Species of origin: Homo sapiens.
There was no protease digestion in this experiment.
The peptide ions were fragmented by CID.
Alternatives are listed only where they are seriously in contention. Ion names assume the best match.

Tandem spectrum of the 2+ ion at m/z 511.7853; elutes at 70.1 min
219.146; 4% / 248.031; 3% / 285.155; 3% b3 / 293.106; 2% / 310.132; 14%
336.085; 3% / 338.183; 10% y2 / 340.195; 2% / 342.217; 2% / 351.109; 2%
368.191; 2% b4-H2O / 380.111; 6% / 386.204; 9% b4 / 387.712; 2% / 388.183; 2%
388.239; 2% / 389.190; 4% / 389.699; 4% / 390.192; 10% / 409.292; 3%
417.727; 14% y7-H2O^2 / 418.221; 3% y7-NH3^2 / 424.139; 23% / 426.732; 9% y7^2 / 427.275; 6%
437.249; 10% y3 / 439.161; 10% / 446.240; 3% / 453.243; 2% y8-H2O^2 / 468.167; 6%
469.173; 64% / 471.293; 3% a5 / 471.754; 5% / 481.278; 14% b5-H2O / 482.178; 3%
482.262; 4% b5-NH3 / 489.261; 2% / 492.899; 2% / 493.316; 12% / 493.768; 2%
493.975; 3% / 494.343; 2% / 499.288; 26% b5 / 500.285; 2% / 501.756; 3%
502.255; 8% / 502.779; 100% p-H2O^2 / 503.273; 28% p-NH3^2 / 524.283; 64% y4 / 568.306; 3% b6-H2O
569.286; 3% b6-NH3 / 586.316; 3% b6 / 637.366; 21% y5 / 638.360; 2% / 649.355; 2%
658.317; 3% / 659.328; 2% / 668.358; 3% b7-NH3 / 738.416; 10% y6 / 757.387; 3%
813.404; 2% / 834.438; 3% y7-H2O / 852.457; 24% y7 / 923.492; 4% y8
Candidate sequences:
1) VANTLSVYR, probability 99%
Formula: C45H75N13O14; Calculated monoisotopic mass: 1021.5556 Da; Mass error: +0.4 ppm; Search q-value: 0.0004; Protein: GPI-anchor transamidase (PIGK, Q92643); Residues whose order the peaks leave open: Y8-R9